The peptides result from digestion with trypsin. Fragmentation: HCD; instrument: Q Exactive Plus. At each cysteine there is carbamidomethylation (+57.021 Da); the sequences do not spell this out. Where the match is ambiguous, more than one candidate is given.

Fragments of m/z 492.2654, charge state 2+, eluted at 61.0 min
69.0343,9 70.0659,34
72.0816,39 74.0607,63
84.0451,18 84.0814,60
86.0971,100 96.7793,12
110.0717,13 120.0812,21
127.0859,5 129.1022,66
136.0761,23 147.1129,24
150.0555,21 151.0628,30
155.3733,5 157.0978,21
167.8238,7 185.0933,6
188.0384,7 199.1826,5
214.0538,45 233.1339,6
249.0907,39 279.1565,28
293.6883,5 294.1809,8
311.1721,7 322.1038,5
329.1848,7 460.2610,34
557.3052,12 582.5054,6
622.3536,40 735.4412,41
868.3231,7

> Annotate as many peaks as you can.
y1: 147.1129
y2: 294.1809
y6: 622.3536
y7: 735.4412
b2: 249.0907
y1-H2O: 129.1022
b2-CH4SO: 185.0933
a1: 74.0607
internal GATV: 329.1848
imm. V: 72.0816
imm. K-NH3: 84.0814
imm. L/I: 86.0971
imm. F: 120.0812

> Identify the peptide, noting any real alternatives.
{"TM[+15.9949]IGATVFK": "98%"}

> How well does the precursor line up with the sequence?
Expected m/z 492.2652; deviation +0.5 ppm.

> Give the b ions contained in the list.
b2.

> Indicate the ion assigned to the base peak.
Peak m/z 86.0971 -> imm. L/I: the immonium ion of leucine or isoleucine.

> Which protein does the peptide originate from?
Amidase enhancer (lytB, Q02113, Bacillus subtilis), residues 640 to 648.